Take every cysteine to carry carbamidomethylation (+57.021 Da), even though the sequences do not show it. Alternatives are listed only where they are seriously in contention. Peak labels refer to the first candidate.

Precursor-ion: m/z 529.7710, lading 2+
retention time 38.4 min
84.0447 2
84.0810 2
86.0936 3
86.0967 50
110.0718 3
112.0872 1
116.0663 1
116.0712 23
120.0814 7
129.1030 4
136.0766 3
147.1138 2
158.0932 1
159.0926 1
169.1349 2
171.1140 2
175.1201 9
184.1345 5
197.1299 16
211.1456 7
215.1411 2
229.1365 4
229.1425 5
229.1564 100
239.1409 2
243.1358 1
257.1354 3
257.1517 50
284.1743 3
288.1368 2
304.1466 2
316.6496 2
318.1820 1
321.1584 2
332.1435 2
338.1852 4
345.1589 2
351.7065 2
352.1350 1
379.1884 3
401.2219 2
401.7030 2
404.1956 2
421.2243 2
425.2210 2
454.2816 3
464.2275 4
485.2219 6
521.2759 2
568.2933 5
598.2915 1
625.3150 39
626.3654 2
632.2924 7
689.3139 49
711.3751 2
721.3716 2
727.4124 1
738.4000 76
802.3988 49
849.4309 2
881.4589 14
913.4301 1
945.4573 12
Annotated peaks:
175.1201 → y1
338.1852 → y2
485.2219 → y3
632.2924 → y4
316.6496 → y4²⁺
689.3139 → y5
345.1589 → y5²⁺
802.3988 → y6
401.7030 → y6²⁺
945.4573 → y7
257.1517 → b2
721.3716 → b6
158.0932 → y1-NH3
321.1584 → y2-NH3
421.2243 → y3-CH4SO
568.2933 → y4-CH4SO
625.3150 → y5-CH4SO
738.4000 → y6-CH4SO
881.4589 → y7-CH4SO
464.2275 → y7-H2O²⁺
239.1409 → b2-H2O
229.1564 → a2
171.1140 → internal IG
318.1820 → internal IGF
352.1350 → internal GFM[Oxidation]
86.0967 → Imm-L/I
112.0872 → Imm-R-NH3
120.0814 → Imm-F
136.0766 → Imm-Y
Best match: IE[Methyl]IGFM[Oxidation]YR
Conf.: very likely, 90%
Modified residues: methylation on E2 and oxidation on M6 | Monoisotopic mass: 1057.5267 Da | Mass error: +0.7 ppm | Matched intensity: 81% | Bond coverage: 7 of 7 | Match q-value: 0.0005 | Neutral mass: 1057.527 Da | Residues the ladder does not order: none

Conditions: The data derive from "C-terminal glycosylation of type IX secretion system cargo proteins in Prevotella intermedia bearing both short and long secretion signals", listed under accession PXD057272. The sample was taken from Prevotella intermedia ATCC 25611 = DSM 20706. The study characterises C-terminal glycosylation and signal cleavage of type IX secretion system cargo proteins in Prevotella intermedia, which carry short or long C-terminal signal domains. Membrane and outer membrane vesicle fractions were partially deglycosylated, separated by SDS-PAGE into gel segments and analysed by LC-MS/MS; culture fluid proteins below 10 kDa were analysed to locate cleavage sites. Sample details: strain: ATCC 25611; medium: brain-heart infusion and tryptic soy broth with hemin, vitamin K and cysteine; time: 24 h growth. Digestion: trypsin. The instrument was Orbitrap Fusion Lumos.